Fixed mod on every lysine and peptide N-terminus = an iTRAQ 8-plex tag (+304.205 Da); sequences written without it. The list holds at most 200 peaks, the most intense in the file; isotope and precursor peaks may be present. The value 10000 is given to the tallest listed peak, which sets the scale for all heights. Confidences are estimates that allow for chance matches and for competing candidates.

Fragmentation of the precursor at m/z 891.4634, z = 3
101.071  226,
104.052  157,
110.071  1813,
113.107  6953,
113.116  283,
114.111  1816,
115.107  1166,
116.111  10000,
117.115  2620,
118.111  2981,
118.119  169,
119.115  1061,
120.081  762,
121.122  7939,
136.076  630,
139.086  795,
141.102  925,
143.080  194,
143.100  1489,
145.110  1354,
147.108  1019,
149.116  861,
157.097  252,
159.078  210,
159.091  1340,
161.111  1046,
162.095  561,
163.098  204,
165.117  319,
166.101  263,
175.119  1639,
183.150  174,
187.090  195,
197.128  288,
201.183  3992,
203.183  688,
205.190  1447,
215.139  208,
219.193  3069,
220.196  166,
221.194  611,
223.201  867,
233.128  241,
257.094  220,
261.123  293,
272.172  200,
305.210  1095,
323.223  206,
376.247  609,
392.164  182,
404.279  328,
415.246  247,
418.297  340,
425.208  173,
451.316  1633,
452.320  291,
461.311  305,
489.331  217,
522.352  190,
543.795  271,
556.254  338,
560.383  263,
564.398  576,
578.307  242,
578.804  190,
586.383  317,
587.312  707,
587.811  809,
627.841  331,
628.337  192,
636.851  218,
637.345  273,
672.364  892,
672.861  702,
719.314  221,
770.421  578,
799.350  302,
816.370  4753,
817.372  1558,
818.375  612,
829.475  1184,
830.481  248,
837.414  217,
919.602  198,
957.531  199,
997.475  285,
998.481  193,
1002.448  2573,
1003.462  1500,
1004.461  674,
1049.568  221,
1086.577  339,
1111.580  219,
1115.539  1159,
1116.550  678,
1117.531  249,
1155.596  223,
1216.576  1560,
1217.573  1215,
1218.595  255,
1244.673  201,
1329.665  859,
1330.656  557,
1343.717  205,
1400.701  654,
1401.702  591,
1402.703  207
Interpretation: RVPGDQESVALTLWPYMSYR (0.99)
Elemental formula: C114[13C]7H186N31[15N]O34S
Mass error: -1.9 ppm
Matched intensity: 67%
Observed mass: 2671.368 Da
Interpreted peaks: [(116.11, "tag reporter"), (121.12, "tag reporter"), (113.11, "tag reporter"), (816.37, "y6"), (118.11, "tag reporter"), (117.12, "tag reporter"), (1002.45, "y7"), (114.11, "tag reporter"), (175.12, "y1"), (1216.58, "y9"), (817.37, "y6 isotope"), (159.09, "imm W"), (1217.57, "y9 isotope"), (829.48, "b5"), (115.11, "tag reporter"), (1115.54, "y8"), (305.21, "tag ion"), (119.12, "tag reporter"), (672.36, "b10++"), (1329.67, "y10"), (587.81, "b8++ isotope"), (587.31, "b8++"), (672.86, "b10++ isotope"), (1116.55, "y8 isotope"), (1400.70, "y11"), (136.08, "imm Y"), (818.38, "y6 2nd isotope"), (1401.70, "y11 isotope"), (770.42, "b12-H2O++"), (1086.58, "b7"), (556.25, "y4"), (627.84, "b9-H2O++"), (461.31, "b1"), (799.35, "y6-NH3"), (261.12, "int PY"), (197.13, "int VP"), (113.12, "tag reporter"), (543.80, "b7++"), (560.38, "b2"), (830.48, "b5 isotope"), (415.25, "b5++"), (578.31, "b8-H2O++"), (233.13, "int PY-CO"), (101.07, "imm Q"), (1155.60, "b8-H2O"), (719.31, "y5"), (636.85, "b9++"), (215.14, "int LT"), (1402.70, "y11 2nd isotope"), (1343.72, "b10"), (957.53, "b6"), (628.34, "b9-H2O++ isotope"), (578.80, "b8-H2O++ isotope"), (392.16, "int PYM"), (425.21, "y3"), (118.12, "tag reporter"), (104.05, "imm M")]

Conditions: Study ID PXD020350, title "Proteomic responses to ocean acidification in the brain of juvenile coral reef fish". The sample is from Acanthochromis polyacanthus. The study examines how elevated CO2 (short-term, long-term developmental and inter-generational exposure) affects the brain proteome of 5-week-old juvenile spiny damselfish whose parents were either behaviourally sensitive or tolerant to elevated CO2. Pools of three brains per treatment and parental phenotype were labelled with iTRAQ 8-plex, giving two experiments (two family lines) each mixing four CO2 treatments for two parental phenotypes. Sample conditions: material: whole brain; time: juvenile, 5 weeks old; extract: protein, tryptic peptides, SCX fractionated; mixed channels: control and elevated CO2 (short-term, long-term, inter-generational) for sensitive and tolerant parental phenotypes. Digestion enzyme: trypsin. The mass spectrometer was Q Exactive HF.